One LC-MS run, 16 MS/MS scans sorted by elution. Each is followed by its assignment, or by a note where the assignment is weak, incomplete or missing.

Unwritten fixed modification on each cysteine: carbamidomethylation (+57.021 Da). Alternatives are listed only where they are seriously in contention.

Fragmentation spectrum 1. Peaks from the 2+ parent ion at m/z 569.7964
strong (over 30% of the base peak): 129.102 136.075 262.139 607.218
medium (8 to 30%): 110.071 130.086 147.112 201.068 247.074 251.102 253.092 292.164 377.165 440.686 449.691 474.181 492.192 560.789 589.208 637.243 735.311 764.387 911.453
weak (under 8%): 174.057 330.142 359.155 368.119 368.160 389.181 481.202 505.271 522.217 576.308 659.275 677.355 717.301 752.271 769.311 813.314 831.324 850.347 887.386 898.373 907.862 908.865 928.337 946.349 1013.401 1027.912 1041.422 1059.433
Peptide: QVFSTAGATTR [good, 90%]
Bonds covered: 5 of 10
Matched peaks: y9 at 911.45 | p-H2O++ at 560.79 | y8 at 764.39 | y5 at 505.27 | y6 at 576.31 | y7 at 677.36

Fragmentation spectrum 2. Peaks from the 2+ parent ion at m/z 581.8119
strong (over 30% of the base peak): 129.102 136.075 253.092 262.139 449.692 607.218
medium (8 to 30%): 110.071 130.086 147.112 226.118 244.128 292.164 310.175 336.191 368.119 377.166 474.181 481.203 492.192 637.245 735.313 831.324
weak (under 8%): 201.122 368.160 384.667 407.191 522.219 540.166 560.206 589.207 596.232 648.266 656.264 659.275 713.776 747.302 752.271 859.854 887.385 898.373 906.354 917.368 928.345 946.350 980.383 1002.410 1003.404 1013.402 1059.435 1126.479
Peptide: no confident match

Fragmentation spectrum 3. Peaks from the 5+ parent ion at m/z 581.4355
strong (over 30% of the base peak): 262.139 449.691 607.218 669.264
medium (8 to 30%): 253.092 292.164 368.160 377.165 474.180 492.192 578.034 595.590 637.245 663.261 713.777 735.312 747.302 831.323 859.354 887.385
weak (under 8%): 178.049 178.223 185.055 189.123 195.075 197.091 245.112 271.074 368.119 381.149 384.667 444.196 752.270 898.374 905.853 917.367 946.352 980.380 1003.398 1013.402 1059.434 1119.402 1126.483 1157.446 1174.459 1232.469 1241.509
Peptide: unassigned

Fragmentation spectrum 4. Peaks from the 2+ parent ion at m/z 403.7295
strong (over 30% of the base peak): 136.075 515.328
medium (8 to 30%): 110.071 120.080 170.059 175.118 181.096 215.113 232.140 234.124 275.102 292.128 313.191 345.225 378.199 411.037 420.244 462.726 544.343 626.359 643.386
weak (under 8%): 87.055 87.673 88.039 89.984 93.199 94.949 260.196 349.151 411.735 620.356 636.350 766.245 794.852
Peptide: none found

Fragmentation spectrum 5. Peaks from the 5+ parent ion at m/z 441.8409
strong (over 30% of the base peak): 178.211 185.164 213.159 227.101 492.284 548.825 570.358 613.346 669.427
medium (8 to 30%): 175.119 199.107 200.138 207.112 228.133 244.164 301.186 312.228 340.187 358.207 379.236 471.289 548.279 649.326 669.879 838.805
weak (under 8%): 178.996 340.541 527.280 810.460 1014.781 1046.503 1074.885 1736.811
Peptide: no reliable match

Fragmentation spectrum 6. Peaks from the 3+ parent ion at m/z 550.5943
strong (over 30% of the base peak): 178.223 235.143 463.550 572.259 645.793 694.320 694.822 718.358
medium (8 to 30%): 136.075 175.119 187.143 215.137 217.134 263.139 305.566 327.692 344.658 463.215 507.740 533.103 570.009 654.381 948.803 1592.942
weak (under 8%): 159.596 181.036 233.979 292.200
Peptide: YVPFEGSYGFGRDR [good, 90%]
Bonds covered: 5 of 13
Matched peaks: y12++ iso1 at 694.82 | y12++ at 694.32 | y11++ at 645.79 | y12+++ iso1 at 463.55 | y10++ at 572.26 | a2 at 235.14 | y12+++ at 463.22 | imm Y at 136.08 | y1 at 175.12 | y9++ at 507.74 | b2 at 263.14

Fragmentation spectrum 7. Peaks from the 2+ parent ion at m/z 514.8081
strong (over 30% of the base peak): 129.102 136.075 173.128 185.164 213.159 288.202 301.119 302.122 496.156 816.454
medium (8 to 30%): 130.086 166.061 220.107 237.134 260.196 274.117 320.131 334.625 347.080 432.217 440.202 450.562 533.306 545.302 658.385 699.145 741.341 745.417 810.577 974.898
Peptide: VLASLLAEGR [firm, 98%]
Bonds covered: 5 of 9
Matched peaks: y8 at 816.45 | a2 at 185.16 | b2 at 213.16 | y7 at 745.42 | y5 at 545.30 | y4 at 432.22 | y6 at 658.39

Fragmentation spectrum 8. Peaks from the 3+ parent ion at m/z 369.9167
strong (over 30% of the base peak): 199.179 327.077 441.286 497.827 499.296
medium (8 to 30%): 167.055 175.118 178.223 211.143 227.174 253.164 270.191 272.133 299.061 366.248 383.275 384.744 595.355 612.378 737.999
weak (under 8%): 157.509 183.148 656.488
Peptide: LLLRLPINR [firm, 98%]
Bonds covered: 6 of 8
Matched peaks: y7++ at 441.29 | y8++ at 497.83 | a2 at 199.18 | y4 at 499.30 | y1 at 175.12 | y5 at 612.38 | internal LR at 270.19 | y6++ at 384.74 | internal LLR at 383.28 | internal LP at 211.14 | b2 at 227.17 | y5-NH3 at 595.36 | y2-NH3 at 272.13 | internal LP-CO at 183.15

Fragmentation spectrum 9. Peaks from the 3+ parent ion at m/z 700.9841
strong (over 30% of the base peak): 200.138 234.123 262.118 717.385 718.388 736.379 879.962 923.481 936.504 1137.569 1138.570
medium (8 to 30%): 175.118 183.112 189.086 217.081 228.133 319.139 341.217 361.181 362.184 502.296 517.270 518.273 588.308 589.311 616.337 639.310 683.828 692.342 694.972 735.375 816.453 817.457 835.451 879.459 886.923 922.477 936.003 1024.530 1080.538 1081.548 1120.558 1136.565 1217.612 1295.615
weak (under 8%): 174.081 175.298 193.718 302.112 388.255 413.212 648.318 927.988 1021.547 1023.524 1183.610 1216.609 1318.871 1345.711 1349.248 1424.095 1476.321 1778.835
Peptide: unassigned

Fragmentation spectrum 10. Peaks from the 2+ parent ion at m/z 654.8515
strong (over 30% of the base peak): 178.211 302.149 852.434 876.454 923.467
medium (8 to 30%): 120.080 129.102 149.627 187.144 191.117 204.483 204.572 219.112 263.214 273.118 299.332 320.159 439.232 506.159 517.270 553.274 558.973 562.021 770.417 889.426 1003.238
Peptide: FATLPYVVGEGR [good, 85%]
Bonds covered: 4 of 11
Matched peaks: y8 at 876.45 | b3-H2O at 302.15 | b3 at 320.16 | imm F at 120.08 | b2 at 219.11 | y5 at 517.27 | a2 at 191.12

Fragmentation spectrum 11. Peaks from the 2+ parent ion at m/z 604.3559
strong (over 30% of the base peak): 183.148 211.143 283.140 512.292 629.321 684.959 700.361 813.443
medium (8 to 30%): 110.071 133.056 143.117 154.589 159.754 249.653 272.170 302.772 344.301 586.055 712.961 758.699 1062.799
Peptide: LAPILAEVEPR [firm, 98%]
Bonds covered: 5 of 10
Matched peaks: y7 at 813.44 | y9++ at 512.29 | internal PI-CO at 183.15 | y6 at 700.36 | internal PI at 211.14 | y5 at 629.32 | y2 at 272.17

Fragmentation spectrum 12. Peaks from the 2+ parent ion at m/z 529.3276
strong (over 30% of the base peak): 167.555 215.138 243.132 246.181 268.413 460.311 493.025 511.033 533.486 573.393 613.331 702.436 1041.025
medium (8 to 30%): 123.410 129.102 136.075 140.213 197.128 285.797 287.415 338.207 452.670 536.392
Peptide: ELIEITLVK [good, 95%]
Bonds covered: 5 of 8
Matched peaks: a2 at 215.14 | y6 at 702.44 | y5 at 573.39 | y4 at 460.31 | b2 at 243.13 | y2 at 246.18 | b3-H2O at 338.21 | y1-H2O at 129.10

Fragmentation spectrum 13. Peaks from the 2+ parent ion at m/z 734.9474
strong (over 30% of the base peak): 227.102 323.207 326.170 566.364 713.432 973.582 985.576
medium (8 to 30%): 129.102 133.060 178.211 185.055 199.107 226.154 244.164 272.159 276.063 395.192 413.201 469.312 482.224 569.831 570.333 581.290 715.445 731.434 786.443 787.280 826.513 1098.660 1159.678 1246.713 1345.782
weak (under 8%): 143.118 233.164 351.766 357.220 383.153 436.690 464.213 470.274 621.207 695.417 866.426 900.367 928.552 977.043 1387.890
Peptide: TVAVIGGGVIGLSVAR [good, 85%]
Bonds covered: 5 of 15
Matched peaks: y11 at 985.58 | a3 at 244.16 | y12 at 1098.66 | b3 at 272.16 | y7 at 715.45 | y10 at 928.55

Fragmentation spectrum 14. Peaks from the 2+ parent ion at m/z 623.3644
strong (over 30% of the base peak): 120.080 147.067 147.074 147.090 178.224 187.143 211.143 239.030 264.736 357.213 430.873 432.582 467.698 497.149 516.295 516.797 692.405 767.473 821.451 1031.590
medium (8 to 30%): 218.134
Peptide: TLPLEIYLQR [good, 85%]
Bonds covered: 3 of 9
Matched peaks: y8++ at 516.30 | a2 at 187.14 | y8 at 1031.59 | y6 at 821.45 | y5 at 692.41

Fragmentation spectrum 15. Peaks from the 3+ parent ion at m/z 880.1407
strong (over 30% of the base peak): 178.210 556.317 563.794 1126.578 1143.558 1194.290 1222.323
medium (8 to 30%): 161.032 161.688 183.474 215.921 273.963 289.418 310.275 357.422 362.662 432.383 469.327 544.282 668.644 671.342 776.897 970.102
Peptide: SLINKPELLFLDEPTSGLDPVNAR [tentative, 60%]
Matched peaks: y5 at 556.32 | y11 at 1126.58 | y11++ at 563.79 | y6 at 671.34

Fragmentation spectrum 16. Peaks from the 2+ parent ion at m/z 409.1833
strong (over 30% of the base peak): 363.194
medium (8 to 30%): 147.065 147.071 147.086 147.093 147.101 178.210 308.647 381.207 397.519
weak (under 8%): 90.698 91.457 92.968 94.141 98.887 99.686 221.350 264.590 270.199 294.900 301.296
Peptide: unassigned

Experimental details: In terms of species, the sample is from Mycolicibacterium smegmatis. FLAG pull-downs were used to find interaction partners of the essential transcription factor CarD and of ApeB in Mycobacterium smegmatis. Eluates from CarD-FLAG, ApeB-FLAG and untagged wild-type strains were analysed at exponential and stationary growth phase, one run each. Recorded for this sample: material: cells; genotype: wild type (untagged); time: stationary phase (24 h); medium: Middlebrook 7H9 with 0.2% glycerol and 0.05% Tween 80; extract: anti-FLAG immunoprecipitation eluate. The peptides come from proteins digested with trypsin. Recorded with HCD fragmentation (instrument: Orbitrap Fusion Lumos).